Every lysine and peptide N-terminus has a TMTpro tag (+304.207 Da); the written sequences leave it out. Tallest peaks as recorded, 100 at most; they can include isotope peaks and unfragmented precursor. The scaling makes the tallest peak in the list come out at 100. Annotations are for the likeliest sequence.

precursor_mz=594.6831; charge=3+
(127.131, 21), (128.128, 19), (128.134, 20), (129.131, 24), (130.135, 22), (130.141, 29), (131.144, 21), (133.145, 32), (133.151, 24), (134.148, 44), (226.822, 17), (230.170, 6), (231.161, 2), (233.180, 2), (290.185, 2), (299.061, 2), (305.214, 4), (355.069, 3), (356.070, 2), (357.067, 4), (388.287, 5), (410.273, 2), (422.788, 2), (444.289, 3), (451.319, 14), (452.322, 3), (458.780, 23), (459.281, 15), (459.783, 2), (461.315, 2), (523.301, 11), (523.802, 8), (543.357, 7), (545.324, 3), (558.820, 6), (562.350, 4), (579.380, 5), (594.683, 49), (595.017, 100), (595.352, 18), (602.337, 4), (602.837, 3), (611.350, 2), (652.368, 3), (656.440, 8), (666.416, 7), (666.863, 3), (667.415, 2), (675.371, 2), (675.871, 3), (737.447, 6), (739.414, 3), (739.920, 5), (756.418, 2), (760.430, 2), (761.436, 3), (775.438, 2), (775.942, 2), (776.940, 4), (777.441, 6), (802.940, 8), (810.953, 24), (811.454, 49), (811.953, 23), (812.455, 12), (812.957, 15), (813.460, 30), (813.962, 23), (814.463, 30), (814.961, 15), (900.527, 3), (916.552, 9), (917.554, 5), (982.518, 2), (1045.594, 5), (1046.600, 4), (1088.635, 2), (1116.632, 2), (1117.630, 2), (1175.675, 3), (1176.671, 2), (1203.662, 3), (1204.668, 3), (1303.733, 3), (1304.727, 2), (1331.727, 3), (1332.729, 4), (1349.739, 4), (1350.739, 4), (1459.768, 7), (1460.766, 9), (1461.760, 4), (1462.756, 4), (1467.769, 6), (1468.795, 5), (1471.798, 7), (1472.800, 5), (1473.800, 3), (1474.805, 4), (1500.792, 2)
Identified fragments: 127.13 = tag reporter, 128.13 = tag reporter, 128.13 = tag reporter, 129.13 = tag reporter, 130.14 = tag reporter, 130.14 = tag reporter, 131.14 = tag reporter, 133.15 = tag reporter, 133.15 = tag reporter, 134.15 = tag reporter, 231.16 = b1^2, 305.21 = cleaved tag, 451.32 = y1, 452.32 = y1 13C, 458.78 = b5^2, 459.28 = b5^2 13C, 459.78 = b5^2 13C2, 461.32 = b1, 523.30 = b6^2, 523.80 = b6^2 13C, 543.36 = b2-17, 558.82 = b7^2, 562.35 = y2-17, 579.38 = y2, 594.68 = p^3, 595.02 = p^3 13C, 595.35 = p^3 13C2, 602.34 = b8^2, 602.84 = b8^2 13C, 652.37 = y9-18^2, 656.44 = b3-17, 666.42 = y3, 667.42 = y3 13C, 737.45 = y4, 916.55 = b5, 917.55 = b5 13C, 1045.59 = b6, 1046.60 = b6 13C, 1088.64 = a7, 1116.63 = b7, 1117.63 = b7 13C, 1175.68 = a8, 1176.67 = a8 13C, 1203.66 = b8, 1204.67 = b8 13C, 1303.73 = a9, 1304.73 = a9 13C, 1331.73 = b9, 1332.73 = b9 13C
Hits:
1. RVIQDEASQK, 99%
Formula: C64[13C]14H134N18[15N]4O24 | Theoretical neutral mass: 1781.0292 Da | Error: -1.0 ppm | Intensity explained: 61% | Cleavages seen: 6 of 9 | Protein: DUF2066 domain-containing protein (Bd2077, Q6MLD5) | Protein positions: 45-54 | Residues the ladder does not order: V2-D5

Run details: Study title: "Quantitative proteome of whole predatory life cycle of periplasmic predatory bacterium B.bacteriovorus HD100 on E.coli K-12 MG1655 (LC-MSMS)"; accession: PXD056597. The origin of the sample is Bdellovibrio bacteriovorus HD100. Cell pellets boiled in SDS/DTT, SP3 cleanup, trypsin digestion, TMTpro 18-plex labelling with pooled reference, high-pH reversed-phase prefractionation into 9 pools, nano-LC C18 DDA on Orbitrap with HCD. Sample details: strain: HD100 and K-12 MG1655; material: cell pellet; genotype: wild type; medium: Ca/HEPES buffer. The digest was prepared with trypsin. Run on Orbitrap Fusion Lumos.